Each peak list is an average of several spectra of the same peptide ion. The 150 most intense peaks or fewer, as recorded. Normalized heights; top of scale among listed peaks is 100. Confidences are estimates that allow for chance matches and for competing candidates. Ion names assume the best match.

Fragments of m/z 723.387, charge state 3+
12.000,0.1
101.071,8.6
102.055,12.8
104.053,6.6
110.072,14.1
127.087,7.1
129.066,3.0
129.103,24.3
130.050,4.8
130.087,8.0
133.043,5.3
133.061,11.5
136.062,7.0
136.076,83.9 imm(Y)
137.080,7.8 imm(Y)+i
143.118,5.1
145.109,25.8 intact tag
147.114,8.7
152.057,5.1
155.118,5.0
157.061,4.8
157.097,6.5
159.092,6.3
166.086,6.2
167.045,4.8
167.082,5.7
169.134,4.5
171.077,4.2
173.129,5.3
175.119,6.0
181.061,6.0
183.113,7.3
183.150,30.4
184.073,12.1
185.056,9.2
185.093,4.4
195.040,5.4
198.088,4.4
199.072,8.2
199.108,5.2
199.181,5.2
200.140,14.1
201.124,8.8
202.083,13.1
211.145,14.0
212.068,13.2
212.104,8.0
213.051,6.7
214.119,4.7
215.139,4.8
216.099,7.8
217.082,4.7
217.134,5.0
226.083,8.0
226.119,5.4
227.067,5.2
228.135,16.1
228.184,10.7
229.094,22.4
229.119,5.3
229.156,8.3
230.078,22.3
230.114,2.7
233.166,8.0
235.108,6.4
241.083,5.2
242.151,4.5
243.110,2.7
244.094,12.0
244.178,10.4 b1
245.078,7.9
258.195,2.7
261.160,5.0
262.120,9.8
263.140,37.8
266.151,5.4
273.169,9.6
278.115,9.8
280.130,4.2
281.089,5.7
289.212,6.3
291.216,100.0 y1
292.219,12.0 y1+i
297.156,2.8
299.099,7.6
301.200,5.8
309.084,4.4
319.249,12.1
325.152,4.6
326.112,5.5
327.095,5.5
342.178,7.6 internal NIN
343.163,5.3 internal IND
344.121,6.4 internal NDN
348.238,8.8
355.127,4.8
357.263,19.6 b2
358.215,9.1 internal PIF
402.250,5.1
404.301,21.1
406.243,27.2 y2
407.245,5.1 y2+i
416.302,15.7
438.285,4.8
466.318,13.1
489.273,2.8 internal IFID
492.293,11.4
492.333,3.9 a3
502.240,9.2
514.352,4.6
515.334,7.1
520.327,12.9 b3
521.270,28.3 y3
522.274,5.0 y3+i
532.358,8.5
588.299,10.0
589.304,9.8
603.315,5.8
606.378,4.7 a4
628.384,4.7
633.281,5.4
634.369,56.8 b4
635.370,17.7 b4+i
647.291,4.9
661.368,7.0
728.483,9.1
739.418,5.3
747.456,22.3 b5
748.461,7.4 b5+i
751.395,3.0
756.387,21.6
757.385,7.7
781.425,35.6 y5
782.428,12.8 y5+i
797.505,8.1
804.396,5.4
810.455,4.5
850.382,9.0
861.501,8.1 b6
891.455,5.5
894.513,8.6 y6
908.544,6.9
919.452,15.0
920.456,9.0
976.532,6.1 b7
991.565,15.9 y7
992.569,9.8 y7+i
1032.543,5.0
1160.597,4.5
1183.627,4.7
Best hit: [iTRAQ4plex]-VIYNINDNSPIFIDDK[iTRAQ4plex]
Confidence in the match: 0.99
Modified residues: an iTRAQ 4-plex tag on the N-terminus and an iTRAQ 4-plex tag on K16
Share of listed intensity explained: 37%
Bonds covered: 13 of 15

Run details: The material is from Plasmodium falciparum. Precursors were fragmented using HCD.